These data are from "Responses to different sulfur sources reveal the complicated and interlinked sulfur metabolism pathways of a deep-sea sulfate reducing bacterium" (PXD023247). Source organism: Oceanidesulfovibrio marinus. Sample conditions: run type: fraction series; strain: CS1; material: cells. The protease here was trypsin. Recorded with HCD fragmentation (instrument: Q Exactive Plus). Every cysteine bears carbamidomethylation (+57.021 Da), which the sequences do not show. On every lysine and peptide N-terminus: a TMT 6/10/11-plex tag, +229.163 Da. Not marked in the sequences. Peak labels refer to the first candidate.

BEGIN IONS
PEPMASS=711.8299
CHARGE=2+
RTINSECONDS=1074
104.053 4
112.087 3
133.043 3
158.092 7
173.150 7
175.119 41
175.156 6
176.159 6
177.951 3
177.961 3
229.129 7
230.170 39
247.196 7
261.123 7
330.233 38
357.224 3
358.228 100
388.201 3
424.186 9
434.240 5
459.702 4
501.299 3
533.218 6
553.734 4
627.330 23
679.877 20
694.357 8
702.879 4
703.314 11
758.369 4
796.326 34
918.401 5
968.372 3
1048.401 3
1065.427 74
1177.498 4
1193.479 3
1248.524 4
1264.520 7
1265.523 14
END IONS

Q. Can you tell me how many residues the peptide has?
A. Length: 11 residues.

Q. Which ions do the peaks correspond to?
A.
| m/z | ion |
|---|---|
| 175.12 | y1 |
| 796.33 | y7 |
| 968.37 | y9 |
| 1065.43 | y10 |
| 533.22 | y10++ |
| 358.23 | b1 |
| 627.33 | b4 |
| 758.37 | b5 |
| 918.40 | b6 |
| 1177.50 | b9 |
| 158.09 | y1-NH3 |
| 229.13 | y2-NH3 |
| 1048.40 | y10-NH3 |
| 330.23 | a1 |
| 703.31 | precursor-NH3++ |
| 104.05 | Imm-M |
| 112.09 | Imm-R-NH3 |
| 133.04 | Imm-C(cam) |
| 230.17 | tag ion |

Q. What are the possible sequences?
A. QPGDMCMGAAR (prob. 0.99)

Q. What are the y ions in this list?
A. y1, y7, y9 and y10.

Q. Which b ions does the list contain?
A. b1, b4, b5, b6 and b9.

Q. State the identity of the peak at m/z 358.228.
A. m/z 358.228 represents b1, namely the first residue (Q), charge 1+.

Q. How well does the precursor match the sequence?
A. The expected m/z is 711.8281, making the error +2.5 ppm.